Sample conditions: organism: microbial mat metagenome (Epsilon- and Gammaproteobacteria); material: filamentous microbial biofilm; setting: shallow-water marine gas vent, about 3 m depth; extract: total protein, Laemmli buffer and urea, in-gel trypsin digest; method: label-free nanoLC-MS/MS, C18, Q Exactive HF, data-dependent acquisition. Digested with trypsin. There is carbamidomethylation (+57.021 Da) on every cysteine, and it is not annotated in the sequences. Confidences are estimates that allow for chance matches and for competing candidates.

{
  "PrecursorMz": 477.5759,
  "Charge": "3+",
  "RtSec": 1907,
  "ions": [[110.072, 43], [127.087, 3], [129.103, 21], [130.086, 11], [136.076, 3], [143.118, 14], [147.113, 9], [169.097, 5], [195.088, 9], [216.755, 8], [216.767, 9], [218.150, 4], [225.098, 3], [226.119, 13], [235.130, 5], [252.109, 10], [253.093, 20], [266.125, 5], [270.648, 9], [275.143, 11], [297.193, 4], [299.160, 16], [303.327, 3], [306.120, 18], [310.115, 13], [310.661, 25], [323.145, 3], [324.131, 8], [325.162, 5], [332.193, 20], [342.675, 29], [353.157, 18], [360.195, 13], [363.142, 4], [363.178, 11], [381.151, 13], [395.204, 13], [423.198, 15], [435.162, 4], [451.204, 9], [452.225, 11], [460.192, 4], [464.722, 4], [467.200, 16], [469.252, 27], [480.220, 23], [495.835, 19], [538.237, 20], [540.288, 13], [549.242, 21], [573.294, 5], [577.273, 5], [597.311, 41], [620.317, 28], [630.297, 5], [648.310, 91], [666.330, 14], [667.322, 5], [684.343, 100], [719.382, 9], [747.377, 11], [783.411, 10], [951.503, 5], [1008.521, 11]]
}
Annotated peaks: 147.113 -> y1 +K, 218.150 -> y2 +A, 332.193 -> y3 +N, 469.252 -> y4 +H, 235.130 -> y4^2, 540.288 -> y5 +A, 270.648 -> y5^2, 597.311 -> y6 +G, 299.160 -> y6^2, 684.343 -> y7 +S, 342.675 -> y7^2, 783.411 -> y8 +V, 951.503 -> y10 +PA, 1008.521 -> y11 +G, 573.294 -> y12^2 +H, 666.330 -> y14^2 +AD, 423.198 -> b4, 480.220 -> b5 +G, 577.273 -> b6 +P, 648.310 -> b7 +A, 747.377 -> b8 +V, 129.103 -> y1-H2O, 130.086 -> y1-NH3, 452.225 -> y4-NH3, 667.322 -> y7-NH3, 630.297 -> b7-H2O, 143.118 -> a2, 395.204 -> a4, 620.317 -> a7, 719.382 -> a8, 169.097 -> internal PA, 195.088 -> internal HG, 225.098 -> internal DH-CO, 226.119 -> internal GPA, 252.109 -> internal HN, 253.093 -> internal DH, 266.125 -> internal GAH, 310.115 -> internal DHG, 323.145 -> internal AHN, 324.131 -> internal ADH, 353.157 -> internal SGAH, 363.178 -> internal HGPA, 381.151 -> internal ADHG, 110.072 -> imm(H)
Possible identities: {"VADHGPAVSGAHNAK": "99%"}
Calculated mass: 1429.7062 Da
Matched intensity: 79%
Bond coverage: 13 of 14
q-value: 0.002
Observed mass: 1429.706 Da
Cleavage: one end was not made by the enzyme